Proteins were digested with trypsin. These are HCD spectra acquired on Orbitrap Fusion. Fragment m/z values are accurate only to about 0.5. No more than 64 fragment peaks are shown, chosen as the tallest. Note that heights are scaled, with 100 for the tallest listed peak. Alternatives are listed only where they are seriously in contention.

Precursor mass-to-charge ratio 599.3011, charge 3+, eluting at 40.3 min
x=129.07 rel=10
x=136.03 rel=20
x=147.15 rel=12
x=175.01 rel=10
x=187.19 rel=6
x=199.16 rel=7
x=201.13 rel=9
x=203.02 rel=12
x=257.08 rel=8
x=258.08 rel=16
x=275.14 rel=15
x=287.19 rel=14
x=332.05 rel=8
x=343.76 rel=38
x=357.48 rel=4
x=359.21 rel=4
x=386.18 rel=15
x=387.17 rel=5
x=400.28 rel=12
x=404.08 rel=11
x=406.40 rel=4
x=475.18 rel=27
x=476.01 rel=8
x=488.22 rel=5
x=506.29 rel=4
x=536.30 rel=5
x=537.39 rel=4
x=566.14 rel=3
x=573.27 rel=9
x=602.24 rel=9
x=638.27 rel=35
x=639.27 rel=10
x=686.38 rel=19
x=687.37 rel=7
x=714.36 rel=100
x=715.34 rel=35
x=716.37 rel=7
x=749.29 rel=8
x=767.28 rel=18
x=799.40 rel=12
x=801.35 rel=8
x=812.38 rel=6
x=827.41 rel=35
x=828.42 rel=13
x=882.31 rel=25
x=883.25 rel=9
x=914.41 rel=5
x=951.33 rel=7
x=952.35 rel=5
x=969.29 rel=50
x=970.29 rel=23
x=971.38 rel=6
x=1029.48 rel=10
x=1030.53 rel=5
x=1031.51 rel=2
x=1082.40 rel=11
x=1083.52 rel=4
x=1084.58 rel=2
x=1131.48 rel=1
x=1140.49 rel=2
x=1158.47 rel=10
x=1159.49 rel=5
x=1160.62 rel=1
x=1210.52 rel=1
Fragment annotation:
y1-H2O	129.07
imm Y	136.03
y1	147.15
a2	175.01
b2	203.02
y2-H2O	257.08
y2-NH3	258.08
y2	275.14
b3	359.21
y3-H2O	386.18
y3	404.08
y4	475.18
y4 M+1	476.01
b4	488.22
b9-H2O++	506.29
a5	573.27
y5	638.27
y5 M+1	639.27
a6	686.38
b6	714.36
b6 M+1	715.34
y6-H2O	749.29
y6	767.28
b7	827.41
b7 M+1	828.42
y7	882.31
y7 M+1	883.25
b8	914.41
y8-H2O	951.33
y8	969.29
y8 M+1	970.29
b9	1029.48
b9 M+1	1030.53
y9	1082.40
y9 M+1	1083.52
b10-H2O	1140.49
b10	1158.47
b10 M+1	1159.49
Suggested sequence: AMRELLLSDEYAEQK (99%)
Calculated mass: 1794.8822 Da; Matched intensity: 77%; Backbone bonds with an ion: 12 of 14; Neutral mass: 1794.881 Da; Stretches of unproven order: A1-M2